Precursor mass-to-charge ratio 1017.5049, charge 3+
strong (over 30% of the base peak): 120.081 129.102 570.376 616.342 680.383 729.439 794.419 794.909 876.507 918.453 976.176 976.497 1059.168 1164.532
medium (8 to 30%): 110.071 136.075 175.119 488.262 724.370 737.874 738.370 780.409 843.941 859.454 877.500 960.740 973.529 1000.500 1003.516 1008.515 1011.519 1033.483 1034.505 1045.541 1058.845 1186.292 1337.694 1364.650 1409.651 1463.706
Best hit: GVKGNRENWPGAAHLVSIMAQMDDNIAR (90%)
Formula: C129H208N42O40S2; Backbone bonds with an ion: 7 of 27; Protein: Uncharacterized protein (Amuc_0126, B2ULS6); Organism: Akkermansia muciniphila; Observed mass: 3049.493 Da
Labelled peaks: 110.071 imm. H, 129.102 a2, 175.119 y1, 724.370 b7-NH3, 737.874 b14++, 738.370 b14++ iso1, 794.419 b15++, 843.941 b16++, 1000.500 b19-H2O++, 1011.519 parent-H2O+++, 1033.483 y9, 1164.532 y10, 1337.694 b13, 1364.650 y12, 1463.706 y13

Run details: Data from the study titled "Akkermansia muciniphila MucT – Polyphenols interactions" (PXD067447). Material from Akkermansia muciniphila ATCC BAA-835 was analysed. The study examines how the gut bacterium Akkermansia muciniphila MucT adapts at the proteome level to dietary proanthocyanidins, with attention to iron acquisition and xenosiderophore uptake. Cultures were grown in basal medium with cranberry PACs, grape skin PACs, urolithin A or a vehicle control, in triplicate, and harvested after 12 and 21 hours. The sample: strain: MucT (ATCC BAA-835); material: cells; medium: basal medium; treatment: vehicle control; time: 12 h. Digest: trypsin. How were the spectra acquired? On Orbitrap Exploris 480, using HCD.